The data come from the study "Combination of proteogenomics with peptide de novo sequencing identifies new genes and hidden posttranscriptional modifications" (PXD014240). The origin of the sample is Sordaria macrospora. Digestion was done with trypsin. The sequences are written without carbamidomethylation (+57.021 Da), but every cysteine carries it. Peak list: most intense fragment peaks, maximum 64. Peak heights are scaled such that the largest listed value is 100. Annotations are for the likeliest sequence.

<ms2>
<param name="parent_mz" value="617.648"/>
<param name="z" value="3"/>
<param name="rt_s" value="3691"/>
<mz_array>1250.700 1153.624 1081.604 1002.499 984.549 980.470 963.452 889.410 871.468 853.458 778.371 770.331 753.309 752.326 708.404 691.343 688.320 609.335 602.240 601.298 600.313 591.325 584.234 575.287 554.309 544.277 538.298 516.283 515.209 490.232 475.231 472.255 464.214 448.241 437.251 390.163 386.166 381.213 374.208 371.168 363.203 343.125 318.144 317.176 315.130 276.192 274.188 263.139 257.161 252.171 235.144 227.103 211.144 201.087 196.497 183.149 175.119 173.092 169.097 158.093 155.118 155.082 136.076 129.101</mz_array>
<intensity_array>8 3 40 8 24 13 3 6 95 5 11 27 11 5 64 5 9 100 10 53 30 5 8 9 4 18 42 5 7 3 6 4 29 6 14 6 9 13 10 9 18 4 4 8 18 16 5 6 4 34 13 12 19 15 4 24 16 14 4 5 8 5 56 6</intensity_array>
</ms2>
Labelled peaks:
175.119 → y1
274.188 → y2
437.251 → y3
538.298 → y4
609.335 → y5
708.404 → y6
871.468 → y7
984.549 → y8
1081.604 → y9
201.087 → b2
315.130 → b3
386.166 → b4
515.209 → b5
602.240 → b6
770.331 → b8
980.470 → b10
158.093 → y1-17
257.161 → y2-17
591.325 → y5-18
853.458 → y7-18
584.234 → b6-18
752.326 → b8-18
753.309 → b8-17
173.092 → a2
169.097 → PA internal
183.149 → PL-28 internal
211.144 → PL internal
235.144 → YV-28 internal
263.139 → YV internal
374.208 → PLY internal
136.076 → Y immonium
Top candidate: AENAESPAPLYVATYVR [99%]
Elemental formula: C83H127N21O27 | Explained intensity: 65% | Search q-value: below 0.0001 | Measured neutral mass: 1849.922 Da